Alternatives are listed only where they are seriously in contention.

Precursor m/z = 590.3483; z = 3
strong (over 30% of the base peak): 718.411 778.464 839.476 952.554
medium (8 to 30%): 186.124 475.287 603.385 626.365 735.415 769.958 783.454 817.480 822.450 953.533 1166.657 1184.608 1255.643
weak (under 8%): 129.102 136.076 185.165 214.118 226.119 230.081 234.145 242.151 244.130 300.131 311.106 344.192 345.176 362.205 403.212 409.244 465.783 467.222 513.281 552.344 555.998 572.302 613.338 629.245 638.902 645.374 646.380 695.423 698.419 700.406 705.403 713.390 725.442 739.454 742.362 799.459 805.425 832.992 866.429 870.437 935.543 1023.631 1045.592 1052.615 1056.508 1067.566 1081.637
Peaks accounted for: y2+ +SK at 234.145; y3+ +Q at 362.205; y4+ +L at 475.287; y5+ +K at 603.385; y6+ +D at 718.411; y7+ +V at 817.480; y7++ at 409.244; y8++ +L at 465.783; y9+ +D at 1045.592; y13++ at 778.464; b2+ +NV at 214.118; b7+ at 839.476; b8+ +L at 952.554; b10+ +VD at 1166.657; y1-H2O+ at 129.102; y3-H2O+ at 344.192; y3-NH3+ at 345.176; y6-H2O+ at 700.406; y13-NH3++ at 769.958; b7-NH3+ at 822.450; a2+ at 186.124; int LQ at 242.151; int DK at 244.130; int RLQD at 513.281
Best match: NVLRLQDLVDKLQSK
Probability: 99%
Chemical formula: C77H137N23O24 | Intensity explained: 65% | Backbone bonds with an ion: 9 of 14 | Protein: Myosin-1 (Myh1, Q5SX40) | Protein's organism: Mus musculus | Precursor neutral mass: 1768.023 Da | Order taken from the database: N1-V2, L3-Q6, S14-K15

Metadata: Taxon: Mus musculus. Cleavage enzyme: trypsin. MS/MS acquired on Q Exactive.